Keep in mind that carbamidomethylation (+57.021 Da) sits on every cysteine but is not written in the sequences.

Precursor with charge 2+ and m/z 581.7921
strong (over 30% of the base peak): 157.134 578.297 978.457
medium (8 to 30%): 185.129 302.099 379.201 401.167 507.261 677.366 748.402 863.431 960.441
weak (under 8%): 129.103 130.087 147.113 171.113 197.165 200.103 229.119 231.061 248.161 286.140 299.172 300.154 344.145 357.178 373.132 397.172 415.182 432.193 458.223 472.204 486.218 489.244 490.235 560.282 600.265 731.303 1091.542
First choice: AIDDAVAQMTK
Chance of being right: 0.99
Molecular formula: C48H83N13O18S; Monoisotopic mass: 1161.5700 Da; Error: -0.3 ppm; Organism: Trichoplusia ni; Neutral mass: 1161.570 Da; Residues whose order the peaks leave open: none
Annotated peaks:
| m/z | ion |
|---|---|
| 129.103 | y1-H2O |
| 130.087 | y1-NH3 |
| 147.113 | y1 |
| 157.134 | a2 |
| 171.113 | int(AV) |
| 185.129 | b2 |
| 200.103 | int(AQ) |
| 229.119 | int(ID) |
| 231.061 | int(DD) |
| 248.161 | y2 |
| 286.140 | int(DAV) |
| 299.172 | int(VAQ) |
| 300.154 | b3 |
| 302.099 | int(DDA) |
| 344.145 | int(IDD) |
| 357.178 | int(DAVA) |
| 379.201 | y3 |
| 397.172 | b4-H2O |
| 401.167 | int(DDAV) |
| 415.182 | b4 |
| 432.193 | int(AQMT) |
| 458.223 | a5 |
| 486.218 | b5 |
| 489.244 | y4-H2O |
| 490.235 | y4-NH3 |
| 507.261 | y4 |
| 560.282 | y5-H2O |
| 578.297 | y5 |
| 677.366 | y6 |
| 748.402 | y7 |
| 863.431 | y8 |
| 960.441 | y9-H2O |
| 978.457 | y9 |
| 1091.542 | y10 |

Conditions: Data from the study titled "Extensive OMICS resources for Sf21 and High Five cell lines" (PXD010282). Organisms in this study: Spodoptera frugiperda and Trichoplusia ni. Recorded for this sample: strain: High Five; material: cells; extract: tryptic peptides, high pH reversed-phase prefractionated; method: MaxQuant Andromeda peak list, HCD FTMS. The sample was digested using trypsin. Fragments with a clear isotope pattern were recalculated as singly charged ions.